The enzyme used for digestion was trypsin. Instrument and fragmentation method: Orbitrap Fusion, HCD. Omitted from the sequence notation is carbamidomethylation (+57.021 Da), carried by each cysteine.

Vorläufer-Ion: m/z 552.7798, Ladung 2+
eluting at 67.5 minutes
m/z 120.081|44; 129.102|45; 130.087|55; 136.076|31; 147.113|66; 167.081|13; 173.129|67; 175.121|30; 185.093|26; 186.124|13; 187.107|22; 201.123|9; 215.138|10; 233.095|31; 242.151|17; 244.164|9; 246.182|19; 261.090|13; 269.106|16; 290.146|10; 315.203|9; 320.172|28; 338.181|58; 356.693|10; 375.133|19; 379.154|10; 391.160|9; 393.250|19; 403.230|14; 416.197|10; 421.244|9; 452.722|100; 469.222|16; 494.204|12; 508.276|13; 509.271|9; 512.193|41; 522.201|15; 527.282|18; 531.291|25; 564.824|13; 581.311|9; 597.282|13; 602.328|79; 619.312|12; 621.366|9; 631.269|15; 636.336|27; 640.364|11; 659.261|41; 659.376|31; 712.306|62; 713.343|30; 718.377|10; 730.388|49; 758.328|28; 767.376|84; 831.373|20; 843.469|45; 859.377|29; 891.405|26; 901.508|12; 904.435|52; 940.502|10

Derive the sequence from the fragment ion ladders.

For precursor m/z 552.7798 and charge 2+: neutral mass 1103.545 Da.

Stepping through the y ions from the C-terminus, beginning from water plus a proton (19.018):
y1 147.113: +128.095 = K
y2 246.182: +99.069 = V
y3 393.250: +147.068 = F
y4 508.276: +115.026 = D
y5 636.336: +128.060 = Q
y6 767.376: +131.040 = M
y7 904.435: +137.059 = H
Between the last y ion and the whole peptide (MH+): 200.12 = perhaps L/I + S, or T + V (order unknown)

b fragments, read from the N-terminus, starting with one proton (1.007):
b2 201.123: +200.116 = perhaps L/I + S, or T + V (order unknown)
b3 338.181: +137.058 = H
b4 469.222: +131.041 = M
b5 597.282: +128.060 = Q
b6 712.306: +115.024 = D
b7 859.377: +147.071 = F
MH+ - H2O - last b ion: 227.16 = perhaps K + V (order unknown)

Combined: (200.116 Da)HMQDFVK. These steps give only the mass of each gap.

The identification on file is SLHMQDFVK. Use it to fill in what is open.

SL accounts for the 200.116 gap (calc. 200.116).
The whole peptide comes to 1103.543 Da, against 1103.545 measured.

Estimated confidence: high
Peak labels: 147.11 is y1, 246.18 is y2, 393.25 is y3, 508.28 is y4, 636.34 is y5, 767.38 is y6, 904.44 is y7, 452.72 is y7(2+), 201.12 is b2, 338.18 is b3, 469.22 is b4, 597.28 is b5, 712.31 is b6, 859.38 is b7, 129.10 is y1-H2O, 130.09 is y1-NH3, 619.31 is y5-NH3, 320.17 is b3-H2O, 173.13 is a2, 269.11 is int(HM), 375.13 is int(MQD), 391.16 is int(QDF), 512.19 is int(HMQD), 522.20 is int(MQDF), 120.08 is imm(F)